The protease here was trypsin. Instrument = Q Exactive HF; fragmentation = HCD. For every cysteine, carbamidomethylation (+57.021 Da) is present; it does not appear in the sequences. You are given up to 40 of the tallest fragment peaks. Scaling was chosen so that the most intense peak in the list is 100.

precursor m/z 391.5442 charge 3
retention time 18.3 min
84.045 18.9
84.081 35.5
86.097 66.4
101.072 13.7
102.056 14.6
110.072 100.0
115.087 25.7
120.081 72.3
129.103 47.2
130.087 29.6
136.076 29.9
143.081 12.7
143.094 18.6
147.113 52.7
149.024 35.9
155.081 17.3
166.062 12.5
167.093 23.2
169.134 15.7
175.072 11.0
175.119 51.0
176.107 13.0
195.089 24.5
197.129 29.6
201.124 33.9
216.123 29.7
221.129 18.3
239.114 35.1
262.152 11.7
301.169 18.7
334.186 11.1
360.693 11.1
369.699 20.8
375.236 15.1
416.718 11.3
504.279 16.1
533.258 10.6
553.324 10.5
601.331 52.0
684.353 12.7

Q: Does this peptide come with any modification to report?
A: No modification to report.

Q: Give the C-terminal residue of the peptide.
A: That is arginine (R).

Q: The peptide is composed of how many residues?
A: It has 10 residues.

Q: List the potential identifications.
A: THPVHPELSR (confidence 0.99)

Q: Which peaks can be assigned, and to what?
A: imm. E-H2O = 84.045, imm. L/I = 86.097, imm. E = 102.056, imm. H = 110.072, y1 = 175.119, b2 = 239.114, y2 = 262.152, y5^2 = 301.169, internal HPV = 334.186, y6-H2O^2 = 360.693, y6^2 = 369.699, y3 = 375.236, y4 = 504.279, y5 = 601.331

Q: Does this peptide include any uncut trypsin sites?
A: Missed cleavages: none.

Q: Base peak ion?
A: Identity of m/z 110.072: imm. H - the immonium ion of histidine.